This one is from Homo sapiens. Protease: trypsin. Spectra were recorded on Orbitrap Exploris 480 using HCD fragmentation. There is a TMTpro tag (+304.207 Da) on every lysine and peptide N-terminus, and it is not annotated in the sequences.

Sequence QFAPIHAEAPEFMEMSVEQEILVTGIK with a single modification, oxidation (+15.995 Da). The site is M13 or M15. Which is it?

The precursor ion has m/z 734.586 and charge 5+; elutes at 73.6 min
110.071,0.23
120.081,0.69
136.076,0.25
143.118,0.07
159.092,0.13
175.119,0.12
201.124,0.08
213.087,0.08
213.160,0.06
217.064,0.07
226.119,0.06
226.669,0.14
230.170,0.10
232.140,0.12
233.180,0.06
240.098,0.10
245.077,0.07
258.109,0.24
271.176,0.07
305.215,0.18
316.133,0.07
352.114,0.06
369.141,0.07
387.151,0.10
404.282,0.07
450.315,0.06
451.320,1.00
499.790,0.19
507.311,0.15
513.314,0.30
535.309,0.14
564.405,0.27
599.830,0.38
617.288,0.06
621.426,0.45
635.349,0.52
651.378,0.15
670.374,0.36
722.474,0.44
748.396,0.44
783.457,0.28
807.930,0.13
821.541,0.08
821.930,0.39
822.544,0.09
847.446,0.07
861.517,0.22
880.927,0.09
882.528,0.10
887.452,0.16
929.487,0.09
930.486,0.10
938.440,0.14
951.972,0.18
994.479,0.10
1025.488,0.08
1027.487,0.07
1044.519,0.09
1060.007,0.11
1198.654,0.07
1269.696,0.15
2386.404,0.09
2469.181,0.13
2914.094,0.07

Putting the modification on M15 matches b13++ at 887.452 and b14++ at 951.972; putting it on M13 does not. The peptide is QFAPIHAEAPEFMEM(ox)SVEQEILVTGIK; the site is M15.

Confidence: 98%
Peak assignments: H immonium 110.071 | F immonium 120.081 | int. VT 201.124 | int. LV 213.160 | int. EQ-H2O 240.098 | int. EQ 258.109 | tag ion 305.215 | int. EQE-H2O 369.141 | int. EQE 387.151 | y1 451.320 | b6++ 499.790 | b7++ 535.309 | y2 564.405 | b8++ 599.830 | y3 621.426 | b9++ 635.349 | b3 651.378 | y4 722.474 | b11++ 748.396 | y5 821.541 | b12++ 821.930 | b5 861.517 | b13++ 887.452 | b14++ 951.972 | b15++ 1025.488 | b16-H2O++ 1060.007 | b8 1198.654 | b9 1269.696